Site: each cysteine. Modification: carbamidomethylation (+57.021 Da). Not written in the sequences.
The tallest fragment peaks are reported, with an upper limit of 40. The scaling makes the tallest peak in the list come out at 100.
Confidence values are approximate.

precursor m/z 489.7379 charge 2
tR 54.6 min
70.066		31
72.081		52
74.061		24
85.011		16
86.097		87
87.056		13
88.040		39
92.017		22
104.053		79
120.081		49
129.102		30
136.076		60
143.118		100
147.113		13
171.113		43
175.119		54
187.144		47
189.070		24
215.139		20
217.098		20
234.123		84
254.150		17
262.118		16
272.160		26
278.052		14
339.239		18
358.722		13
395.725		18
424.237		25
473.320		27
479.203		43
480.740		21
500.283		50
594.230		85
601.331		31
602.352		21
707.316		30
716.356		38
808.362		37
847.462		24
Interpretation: GLTLDCGSR, probability 0.99
PTMs: only the fixed ones
Calculated monoisotopic mass: 977.4600 Da
Share of listed intensity explained: 40%
Backbone bonds with an ion: 5 of 8
Protein's organism: Pseudomonas aeruginosa
Neutral mass: 977.461 Da
Residues the ladder does not order: G1-L2, C6-S8
Identified fragments: 175.119 -> y1, 479.203 -> y4, 594.230 -> y5, 707.316 -> y6, 808.362 -> y7, 171.113 -> b2, 272.160 -> b3, 254.150 -> b3-H2O, 143.118 -> a2, 74.061 -> immonium T, 86.097 -> immonium L/I, 88.040 -> immonium D

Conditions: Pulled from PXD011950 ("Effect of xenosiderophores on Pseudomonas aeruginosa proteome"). Sample source (organism): Pseudomonas aeruginosa PAO1. The study asks how Pseudomonas aeruginosa changes its proteome when it senses siderophores made by other microbes (xenosiderophores). PAO1 was grown under iron starvation with or without different xenosiderophores, and cell lysates were analysed by shotgun proteomics in biological triplicates. Enzyme used for proteolysis: trypsin. Acquisition was done on Q Exactive.